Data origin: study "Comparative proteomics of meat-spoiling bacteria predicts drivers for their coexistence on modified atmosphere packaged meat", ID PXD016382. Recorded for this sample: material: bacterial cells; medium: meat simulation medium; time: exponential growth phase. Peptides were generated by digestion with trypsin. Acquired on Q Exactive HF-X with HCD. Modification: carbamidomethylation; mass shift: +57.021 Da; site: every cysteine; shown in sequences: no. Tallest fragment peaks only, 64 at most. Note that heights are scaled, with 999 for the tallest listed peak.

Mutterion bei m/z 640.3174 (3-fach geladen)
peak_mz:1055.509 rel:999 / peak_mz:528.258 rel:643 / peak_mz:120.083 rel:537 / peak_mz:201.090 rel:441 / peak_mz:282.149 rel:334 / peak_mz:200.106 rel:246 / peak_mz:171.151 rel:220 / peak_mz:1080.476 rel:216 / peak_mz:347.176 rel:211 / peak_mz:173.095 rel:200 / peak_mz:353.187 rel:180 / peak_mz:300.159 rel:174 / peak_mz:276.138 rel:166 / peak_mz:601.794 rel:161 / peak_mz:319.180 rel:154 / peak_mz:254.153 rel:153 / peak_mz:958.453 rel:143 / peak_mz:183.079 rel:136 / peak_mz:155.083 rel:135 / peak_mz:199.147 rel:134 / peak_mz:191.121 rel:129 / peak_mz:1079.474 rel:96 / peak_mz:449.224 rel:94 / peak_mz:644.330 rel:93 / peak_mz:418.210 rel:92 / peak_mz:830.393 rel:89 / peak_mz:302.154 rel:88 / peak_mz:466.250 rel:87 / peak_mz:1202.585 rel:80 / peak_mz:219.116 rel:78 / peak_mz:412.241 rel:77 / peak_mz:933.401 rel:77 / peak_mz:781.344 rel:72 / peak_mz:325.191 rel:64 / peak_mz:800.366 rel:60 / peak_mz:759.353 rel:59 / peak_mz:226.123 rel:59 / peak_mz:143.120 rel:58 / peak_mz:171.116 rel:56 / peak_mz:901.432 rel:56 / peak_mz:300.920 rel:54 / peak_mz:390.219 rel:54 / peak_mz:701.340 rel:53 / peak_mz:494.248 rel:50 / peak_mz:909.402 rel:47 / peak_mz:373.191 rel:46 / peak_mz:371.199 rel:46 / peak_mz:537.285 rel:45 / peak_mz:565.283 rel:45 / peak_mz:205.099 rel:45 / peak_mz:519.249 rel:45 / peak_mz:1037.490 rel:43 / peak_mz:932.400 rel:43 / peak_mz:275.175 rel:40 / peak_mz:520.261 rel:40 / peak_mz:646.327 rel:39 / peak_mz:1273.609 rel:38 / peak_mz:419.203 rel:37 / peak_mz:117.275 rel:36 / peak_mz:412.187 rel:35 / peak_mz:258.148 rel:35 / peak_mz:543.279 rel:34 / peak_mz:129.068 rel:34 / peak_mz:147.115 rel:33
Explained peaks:
- 120.083: imm. F
- 129.068: internal-GA
- 143.120: internal-AV-28
- 147.115: y1
- 155.083: internal-PG
- 171.116: internal-AV
- 173.095: a2
- 183.079: b2-18
- 191.121: internal-AF-28
- 200.106: internal-GAA
- 201.090: b2
- 205.099: internal-FG
- 219.116: internal-AF
- 226.123: internal-PGA
- 258.148: y2-17
- 275.175: y2
- 276.138: internal-AFG
- 282.149: b3-18
- 300.159: b3
- 302.154: internal-FPG
- 347.176: internal-AFGA
- 353.187: b4-18
- 371.199: b4
- 373.191: internal-AFPG
- 412.187: internal-PGAAD
- 519.249: y10-18^2+
- 528.258: y10^2+
- 543.279: y4
- 601.794: y11^2+
- 644.330: y5
- 646.327: b7
- 701.340: y14^2+
- 759.353: y6
- 830.393: y7
- 901.432: y8
- 958.453: y9
- 1037.490: y10-18
- 1055.509: y10
- 1202.585: y11
- 1273.609: y12
Proposed peptide: EAVAFGAAFPGAADTMHQK
Confidence in the match: 0.99
Runners-up: -
Modified residues: none
Elemental formula: C85H127N23O26S
Matched intensity: 75%
Cleavages seen: 15 of 18
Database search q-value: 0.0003
Precursor neutral mass: 1917.930 Da